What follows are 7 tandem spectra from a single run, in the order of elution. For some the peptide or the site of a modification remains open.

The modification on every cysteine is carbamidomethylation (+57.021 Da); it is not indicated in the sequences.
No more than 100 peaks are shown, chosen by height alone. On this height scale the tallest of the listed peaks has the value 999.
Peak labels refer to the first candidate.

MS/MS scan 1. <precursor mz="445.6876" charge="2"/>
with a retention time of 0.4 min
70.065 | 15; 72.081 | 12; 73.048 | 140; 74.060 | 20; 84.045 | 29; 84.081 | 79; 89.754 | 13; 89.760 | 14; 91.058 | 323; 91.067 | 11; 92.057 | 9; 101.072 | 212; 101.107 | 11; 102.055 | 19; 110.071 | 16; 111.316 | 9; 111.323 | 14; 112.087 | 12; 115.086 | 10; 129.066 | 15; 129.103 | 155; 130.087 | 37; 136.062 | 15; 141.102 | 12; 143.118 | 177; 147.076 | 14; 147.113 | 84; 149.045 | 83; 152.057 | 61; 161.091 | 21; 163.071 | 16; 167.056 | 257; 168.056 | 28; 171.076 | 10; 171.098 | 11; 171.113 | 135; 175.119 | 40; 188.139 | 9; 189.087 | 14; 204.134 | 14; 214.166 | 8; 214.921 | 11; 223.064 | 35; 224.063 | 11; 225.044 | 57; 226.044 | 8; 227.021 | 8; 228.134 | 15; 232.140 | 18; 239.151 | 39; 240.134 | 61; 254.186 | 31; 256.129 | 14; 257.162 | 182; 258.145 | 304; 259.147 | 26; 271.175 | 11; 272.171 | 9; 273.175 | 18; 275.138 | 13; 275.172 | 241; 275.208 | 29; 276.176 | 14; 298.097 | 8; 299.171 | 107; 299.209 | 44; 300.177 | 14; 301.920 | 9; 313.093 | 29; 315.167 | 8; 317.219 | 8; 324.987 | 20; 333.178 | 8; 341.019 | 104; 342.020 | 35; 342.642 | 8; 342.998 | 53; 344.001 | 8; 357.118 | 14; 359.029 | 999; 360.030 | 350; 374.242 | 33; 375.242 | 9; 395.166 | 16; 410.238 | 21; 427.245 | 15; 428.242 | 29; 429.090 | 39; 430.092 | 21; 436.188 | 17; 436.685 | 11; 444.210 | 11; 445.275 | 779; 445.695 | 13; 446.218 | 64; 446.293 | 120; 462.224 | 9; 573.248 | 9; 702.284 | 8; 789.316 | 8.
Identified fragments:
- 147.11: y1 +K
- 436.19: y3 +CE
- 573.25: y4 +H
- 702.28: y5 +E
- 789.32: y6 +S
- 395.17: y6²⁺
- 189.09: b2 +TS
- 129.10: y1-H2O
- 130.09: y1-NH3
- 258.15: y2-H2O
- 342.64: y5-H2O²⁺
- 171.08: b2-H2O
- 74.06: a1
- 161.09: a2
- 84.05: immonium E-H2O
- 84.08: immonium K-NH3
- 101.11: immonium K
- 102.06: immonium E
- 110.07: immonium H
- 259.15: y2-H2O isotope
Interpretation: TSEHCEK [90%]
Elemental formula: C34H55N11O15S; Precursor error: +0.7 ppm; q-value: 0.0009

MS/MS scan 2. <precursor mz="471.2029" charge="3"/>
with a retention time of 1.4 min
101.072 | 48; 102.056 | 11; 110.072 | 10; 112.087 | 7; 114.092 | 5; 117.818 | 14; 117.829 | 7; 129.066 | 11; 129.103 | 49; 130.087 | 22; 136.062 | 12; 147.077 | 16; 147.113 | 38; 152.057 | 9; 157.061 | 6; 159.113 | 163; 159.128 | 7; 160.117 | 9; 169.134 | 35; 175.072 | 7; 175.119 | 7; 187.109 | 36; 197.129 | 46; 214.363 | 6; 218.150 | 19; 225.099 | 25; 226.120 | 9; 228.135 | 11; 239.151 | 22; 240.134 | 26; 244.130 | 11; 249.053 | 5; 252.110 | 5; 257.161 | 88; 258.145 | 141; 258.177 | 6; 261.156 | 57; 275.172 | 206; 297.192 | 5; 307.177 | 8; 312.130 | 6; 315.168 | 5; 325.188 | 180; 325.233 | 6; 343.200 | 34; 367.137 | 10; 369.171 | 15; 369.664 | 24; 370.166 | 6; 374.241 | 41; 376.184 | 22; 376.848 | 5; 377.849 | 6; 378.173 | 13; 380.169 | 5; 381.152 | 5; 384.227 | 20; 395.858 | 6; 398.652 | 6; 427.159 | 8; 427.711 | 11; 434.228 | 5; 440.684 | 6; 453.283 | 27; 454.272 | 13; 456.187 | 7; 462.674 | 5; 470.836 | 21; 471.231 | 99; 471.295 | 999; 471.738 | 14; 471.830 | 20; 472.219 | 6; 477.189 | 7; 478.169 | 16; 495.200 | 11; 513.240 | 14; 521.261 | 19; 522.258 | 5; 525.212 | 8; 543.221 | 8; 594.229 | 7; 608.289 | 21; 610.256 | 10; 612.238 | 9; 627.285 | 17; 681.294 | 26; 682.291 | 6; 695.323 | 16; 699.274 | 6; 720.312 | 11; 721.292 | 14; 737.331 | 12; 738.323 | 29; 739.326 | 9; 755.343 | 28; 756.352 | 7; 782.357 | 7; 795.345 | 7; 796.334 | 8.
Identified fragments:
- 147.11: y1 +K
- 218.15: y2 +A
- 434.23: y4 +SE
- 521.26: y5 +S
- 608.29: y6 +S
- 695.32: y7 +S
- 782.36: y8 +S
- 225.10: b2 +SH
- 312.13: b3 +S
- 456.19: b5 +SG
- 543.22: b6 +S
- 129.10: y1-H2O
- 130.09: y1-NH3
- 381.15: b4-H2O
- 525.21: b6-H2O
- 612.24: b7-H2O
- 699.27: b8-H2O
- 102.06: immonium E
- 110.07: immonium H
Interpretation: SHSSGSSSSSSSEAK [90%]
Elemental formula: C52H86N18O28; Precursor error: +0.7 ppm; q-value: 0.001

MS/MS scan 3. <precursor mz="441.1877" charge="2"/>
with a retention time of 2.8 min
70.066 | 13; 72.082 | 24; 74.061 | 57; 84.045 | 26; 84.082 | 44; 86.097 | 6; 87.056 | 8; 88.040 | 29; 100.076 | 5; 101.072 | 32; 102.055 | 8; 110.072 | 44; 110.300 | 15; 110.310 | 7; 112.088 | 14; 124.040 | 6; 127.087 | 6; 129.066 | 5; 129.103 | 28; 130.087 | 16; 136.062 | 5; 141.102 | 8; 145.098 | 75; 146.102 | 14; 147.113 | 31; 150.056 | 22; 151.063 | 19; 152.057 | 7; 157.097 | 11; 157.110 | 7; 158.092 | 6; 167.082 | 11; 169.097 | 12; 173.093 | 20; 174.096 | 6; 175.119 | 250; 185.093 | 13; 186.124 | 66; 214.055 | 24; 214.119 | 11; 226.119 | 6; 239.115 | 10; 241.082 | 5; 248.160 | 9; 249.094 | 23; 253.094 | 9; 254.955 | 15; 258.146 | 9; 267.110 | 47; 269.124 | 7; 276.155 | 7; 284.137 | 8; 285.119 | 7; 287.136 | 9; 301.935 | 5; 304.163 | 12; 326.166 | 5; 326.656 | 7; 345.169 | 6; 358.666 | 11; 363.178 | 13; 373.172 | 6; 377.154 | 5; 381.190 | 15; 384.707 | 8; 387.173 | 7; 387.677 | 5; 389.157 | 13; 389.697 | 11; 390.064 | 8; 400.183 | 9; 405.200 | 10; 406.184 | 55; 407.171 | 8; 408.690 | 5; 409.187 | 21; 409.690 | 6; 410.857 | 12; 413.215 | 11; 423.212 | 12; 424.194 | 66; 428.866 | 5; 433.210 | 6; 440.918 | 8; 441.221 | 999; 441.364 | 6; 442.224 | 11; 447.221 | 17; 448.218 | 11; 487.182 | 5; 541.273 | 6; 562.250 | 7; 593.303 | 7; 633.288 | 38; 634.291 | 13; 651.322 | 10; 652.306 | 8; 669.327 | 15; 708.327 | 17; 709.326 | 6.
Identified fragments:
- 147.11: y1 +K
- 276.16: y2 +E
- 447.22: y4 +GN
- 562.25: y5 +D
- 633.29: y6 +A
- 249.09: b2 +TM[Oxidation]
- 129.10: y1-H2O
- 130.09: y1-NH3
- 258.15: y2-H2O
- 373.17: y3-NH3
- 185.09: b2-CH4SO
- 74.06: a1
- 409.19: parent-CH4SO²⁺
- 84.05: immonium E-H2O
- 84.08: immonium K-NH3
- 87.06: immonium N
- 88.04: immonium D
- 102.06: immonium E
- 409.69: parent-CH4SO²⁺ isotope
- 634.29: y6 isotope
Interpretation: TM[Oxidation]ADGNEK [90%]
Elemental formula: C33H56N10O16S; Precursor error: +1.4 ppm; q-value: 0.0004

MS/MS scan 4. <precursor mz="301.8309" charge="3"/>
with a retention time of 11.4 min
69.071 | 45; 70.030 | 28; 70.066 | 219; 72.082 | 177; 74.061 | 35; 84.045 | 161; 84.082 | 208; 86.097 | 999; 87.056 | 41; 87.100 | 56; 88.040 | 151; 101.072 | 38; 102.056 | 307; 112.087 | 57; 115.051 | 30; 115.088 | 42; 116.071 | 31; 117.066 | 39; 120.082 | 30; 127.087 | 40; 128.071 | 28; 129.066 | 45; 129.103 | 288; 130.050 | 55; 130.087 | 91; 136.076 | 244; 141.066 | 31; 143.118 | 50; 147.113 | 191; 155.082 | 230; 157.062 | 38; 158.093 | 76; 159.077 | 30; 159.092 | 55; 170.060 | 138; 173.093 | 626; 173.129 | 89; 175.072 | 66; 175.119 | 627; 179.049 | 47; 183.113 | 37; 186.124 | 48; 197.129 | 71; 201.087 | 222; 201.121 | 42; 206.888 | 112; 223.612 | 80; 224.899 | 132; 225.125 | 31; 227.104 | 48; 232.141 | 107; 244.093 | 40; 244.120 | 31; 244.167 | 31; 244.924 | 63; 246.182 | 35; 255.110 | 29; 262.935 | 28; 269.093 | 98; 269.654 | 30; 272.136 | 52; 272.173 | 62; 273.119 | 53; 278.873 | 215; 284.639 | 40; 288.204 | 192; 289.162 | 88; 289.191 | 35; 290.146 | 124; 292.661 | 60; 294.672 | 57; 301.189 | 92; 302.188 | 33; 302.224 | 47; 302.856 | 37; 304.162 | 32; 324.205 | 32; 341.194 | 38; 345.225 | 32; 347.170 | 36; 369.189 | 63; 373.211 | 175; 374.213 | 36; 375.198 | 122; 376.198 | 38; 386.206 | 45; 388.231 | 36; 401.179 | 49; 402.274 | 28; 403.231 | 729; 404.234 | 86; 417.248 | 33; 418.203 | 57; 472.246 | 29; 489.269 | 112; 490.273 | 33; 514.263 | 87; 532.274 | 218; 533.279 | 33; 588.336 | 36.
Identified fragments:
- 147.11: y1 +K
- 74.06: y1²⁺
- 373.21: y3 +PE
- 588.34: y5 +SK
- 294.67: y5²⁺
- 129.10: y1-H2O
- 130.09: y1-NH3
- 88.04: a1
- 175.07: a2
- 70.07: immonium P
- 84.05: immonium E-H2O
- 84.08: immonium K-NH3
- 86.10: immonium L/I
- 102.06: immonium E
- 87.10: immonium L/I isotope
- 374.21: y3 isotope
Interpretation: DSLSKPEK [65%]; else something else [35%]

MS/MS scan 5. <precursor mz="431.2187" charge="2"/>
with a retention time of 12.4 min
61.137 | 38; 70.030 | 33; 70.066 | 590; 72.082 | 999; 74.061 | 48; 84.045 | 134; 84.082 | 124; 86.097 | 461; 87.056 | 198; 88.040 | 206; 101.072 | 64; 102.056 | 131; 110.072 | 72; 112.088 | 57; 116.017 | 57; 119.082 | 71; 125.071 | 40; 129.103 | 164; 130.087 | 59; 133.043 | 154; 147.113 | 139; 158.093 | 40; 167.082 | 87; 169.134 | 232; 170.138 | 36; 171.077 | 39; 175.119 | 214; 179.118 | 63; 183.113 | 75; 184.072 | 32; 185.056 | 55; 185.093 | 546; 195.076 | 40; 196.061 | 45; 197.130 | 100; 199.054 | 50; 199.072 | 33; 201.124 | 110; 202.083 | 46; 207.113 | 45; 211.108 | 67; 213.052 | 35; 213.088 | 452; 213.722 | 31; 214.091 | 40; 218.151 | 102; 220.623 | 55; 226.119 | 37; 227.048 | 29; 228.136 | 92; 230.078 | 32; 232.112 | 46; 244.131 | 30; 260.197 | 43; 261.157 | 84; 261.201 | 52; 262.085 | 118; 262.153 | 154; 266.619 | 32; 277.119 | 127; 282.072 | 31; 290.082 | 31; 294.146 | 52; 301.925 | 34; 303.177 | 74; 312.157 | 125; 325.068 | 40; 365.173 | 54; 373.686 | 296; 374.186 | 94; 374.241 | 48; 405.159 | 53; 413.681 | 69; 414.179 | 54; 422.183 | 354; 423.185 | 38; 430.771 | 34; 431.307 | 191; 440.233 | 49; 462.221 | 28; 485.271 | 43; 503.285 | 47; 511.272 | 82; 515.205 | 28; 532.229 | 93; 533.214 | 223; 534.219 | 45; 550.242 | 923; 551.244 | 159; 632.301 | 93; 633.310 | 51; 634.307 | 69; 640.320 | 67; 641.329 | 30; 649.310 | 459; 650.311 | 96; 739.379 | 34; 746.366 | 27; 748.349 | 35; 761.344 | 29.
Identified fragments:
- 147.11: y1 +K
- 218.15: y2 +A
- 462.22: y4 +ED
- 634.31: y6 +TA
- 748.35: y7 +N
- 228.14: b2 +LN
- 129.10: y1-H2O
- 130.09: y1-NH3
- 201.12: y2-NH3
- 211.11: b2-NH3
- 312.16: b3-NH3
- 74.06: immonium T
- 84.05: immonium E-H2O
- 84.08: immonium K-NH3
- 86.10: immonium L/I
- 87.06: immonium N
- 88.04: immonium D
- 102.06: immonium E
Interpretation: LNTAEDAK [90%]
Elemental formula: C35H60N10O15; Precursor error: -1.3 ppm; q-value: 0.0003

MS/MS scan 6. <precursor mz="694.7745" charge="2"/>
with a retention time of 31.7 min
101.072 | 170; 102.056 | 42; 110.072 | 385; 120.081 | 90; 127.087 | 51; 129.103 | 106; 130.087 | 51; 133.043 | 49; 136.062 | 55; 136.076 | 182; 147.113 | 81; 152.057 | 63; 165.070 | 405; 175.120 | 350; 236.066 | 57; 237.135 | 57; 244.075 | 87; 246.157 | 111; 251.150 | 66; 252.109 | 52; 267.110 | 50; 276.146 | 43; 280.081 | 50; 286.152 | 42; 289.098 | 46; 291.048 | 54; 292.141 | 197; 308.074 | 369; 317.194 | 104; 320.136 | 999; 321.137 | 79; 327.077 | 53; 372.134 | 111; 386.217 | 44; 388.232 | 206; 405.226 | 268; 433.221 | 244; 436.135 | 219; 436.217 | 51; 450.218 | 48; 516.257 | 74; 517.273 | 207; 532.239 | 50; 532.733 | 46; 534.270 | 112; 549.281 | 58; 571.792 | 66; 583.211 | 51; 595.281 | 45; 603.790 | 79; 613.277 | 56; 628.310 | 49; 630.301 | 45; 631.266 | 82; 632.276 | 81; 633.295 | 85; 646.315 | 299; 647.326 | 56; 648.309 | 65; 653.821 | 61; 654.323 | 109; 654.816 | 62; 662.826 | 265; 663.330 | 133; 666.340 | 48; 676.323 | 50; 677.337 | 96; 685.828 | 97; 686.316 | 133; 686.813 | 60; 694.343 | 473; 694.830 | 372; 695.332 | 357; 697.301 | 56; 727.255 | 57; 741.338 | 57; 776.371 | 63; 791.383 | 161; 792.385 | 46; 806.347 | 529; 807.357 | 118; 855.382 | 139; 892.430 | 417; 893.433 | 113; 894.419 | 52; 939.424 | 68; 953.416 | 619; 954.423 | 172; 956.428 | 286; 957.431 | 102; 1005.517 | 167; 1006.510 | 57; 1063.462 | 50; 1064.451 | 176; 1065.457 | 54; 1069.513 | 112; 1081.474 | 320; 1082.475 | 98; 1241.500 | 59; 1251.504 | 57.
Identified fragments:
- 175.12: y1 +R
- 246.16: y2 +A
- 317.19: y3 +A
- 388.23: y4 +A
- 517.27: y5 +E
- 646.32: y6 +E
- 806.35: y7 +C
- 953.42: y8 +F
- 1081.47: y9 +Q
- 1241.50: y10 +C
- 308.07: b2 +M[Oxidation]C
- 436.14: b3 +Q
- 628.31: y6-H2O
- 1063.46: y9-H2O
- 1064.45: y9-NH3
- 532.24: y9-H2O²⁺
- 532.73: y9-NH3²⁺
- 244.08: b2-CH4SO
- 372.13: b3-CH4SO
- 280.08: a2
- 101.07: immonium Q
- 102.06: immonium E
- 120.08: immonium F
- 133.04: immonium C(cam)
- 807.36: y7 isotope
- 954.42: y8 isotope
- 1065.46: y9-NH3 isotope
- 1082.48: y9 isotope
Interpretation: M[Oxidation]CQFCEEAAAR [99%]
Elemental formula: C54H85N17O20S3; Precursor error: +1.8 ppm; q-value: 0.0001

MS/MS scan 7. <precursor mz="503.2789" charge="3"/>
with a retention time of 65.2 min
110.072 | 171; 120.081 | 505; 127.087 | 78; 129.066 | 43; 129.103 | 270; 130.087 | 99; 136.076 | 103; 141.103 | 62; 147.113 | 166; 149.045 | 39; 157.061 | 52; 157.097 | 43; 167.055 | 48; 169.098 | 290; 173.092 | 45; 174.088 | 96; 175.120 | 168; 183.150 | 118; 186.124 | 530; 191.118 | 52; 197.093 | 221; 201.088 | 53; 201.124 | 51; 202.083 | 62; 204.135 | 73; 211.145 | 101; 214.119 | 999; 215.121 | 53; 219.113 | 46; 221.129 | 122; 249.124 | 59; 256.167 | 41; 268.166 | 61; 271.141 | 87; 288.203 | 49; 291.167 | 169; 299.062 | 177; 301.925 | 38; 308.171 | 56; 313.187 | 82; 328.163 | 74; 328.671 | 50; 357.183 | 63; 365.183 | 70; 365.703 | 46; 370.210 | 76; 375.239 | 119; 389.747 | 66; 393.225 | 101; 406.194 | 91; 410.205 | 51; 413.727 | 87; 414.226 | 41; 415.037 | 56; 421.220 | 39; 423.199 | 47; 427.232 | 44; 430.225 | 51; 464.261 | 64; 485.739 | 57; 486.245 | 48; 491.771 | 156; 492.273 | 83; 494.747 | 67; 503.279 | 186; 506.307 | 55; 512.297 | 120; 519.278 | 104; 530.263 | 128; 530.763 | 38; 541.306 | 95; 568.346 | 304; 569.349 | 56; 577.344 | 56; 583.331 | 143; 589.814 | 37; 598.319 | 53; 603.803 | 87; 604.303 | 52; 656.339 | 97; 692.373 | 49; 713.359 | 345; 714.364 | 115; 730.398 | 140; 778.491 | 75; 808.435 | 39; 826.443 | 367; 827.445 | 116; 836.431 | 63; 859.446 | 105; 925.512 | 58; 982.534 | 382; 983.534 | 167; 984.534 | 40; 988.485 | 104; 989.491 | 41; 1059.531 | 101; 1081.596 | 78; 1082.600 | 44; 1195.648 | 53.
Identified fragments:
- 147.11: y1 +K
- 204.14: y2 +G
- 291.17: y3 +S
- 406.19: y4 +D
- 519.28: y5 +I
- 656.34: y6 +H
- 328.67: y6²⁺
- 713.36: y7 +G
- 357.18: y7²⁺
- 826.44: y8 +L
- 413.73: y8²⁺
- 925.51: y9 +V
- 982.53: y10 +G
- 491.77: y10²⁺
- 1081.60: y11 +V
- 541.31: y11²⁺
- 1195.65: y12 +N
- 214.12: b2 +VN
- 313.19: b3 +V
- 427.23: b4 +N
- 129.10: y1-H2O
- 130.09: y1-NH3
- 808.44: y8-H2O
- 589.81: y12-NH3²⁺
- 197.09: b2-NH3
- 410.21: b4-NH3
- 186.12: a2
- 503.28: parent³⁺
- 157.10: internal-VG
- 256.17: internal-VGV
- 271.14: internal-NVG
- 308.17: internal-LGH
- 328.16: internal-NVN
- 370.21: internal-VNVG
- 423.20: internal-GHID
- 110.07: immonium H
- 215.12: b2 isotope
- 414.23: y8²⁺ isotope
- 492.27: y10²⁺ isotope
- 714.36: y7 isotope
- 827.45: y8 isotope
- 983.53: y10 isotope
- 984.53: y10 2nd isotope
- 1082.60: y11 isotope
Interpretation: VNVNVGVLGHIDSGK [99%]
Elemental formula: C65H110N20O21; Precursor error: -0.4 ppm; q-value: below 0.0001

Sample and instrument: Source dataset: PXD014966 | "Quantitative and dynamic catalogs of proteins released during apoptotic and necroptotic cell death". The sample is from Homo sapiens. Urea denaturation and sonication, DTT reduction, iodoacetamide alkylation, LysC/trypsin overnight digestion, C18 StageTip cleanup; label-free LC-MS/MS on Orbitrap instruments. Experimental condition: time: 7 h; method: label-free. Cleavage enzyme: trypsin. Note that fragmentation was by HCD.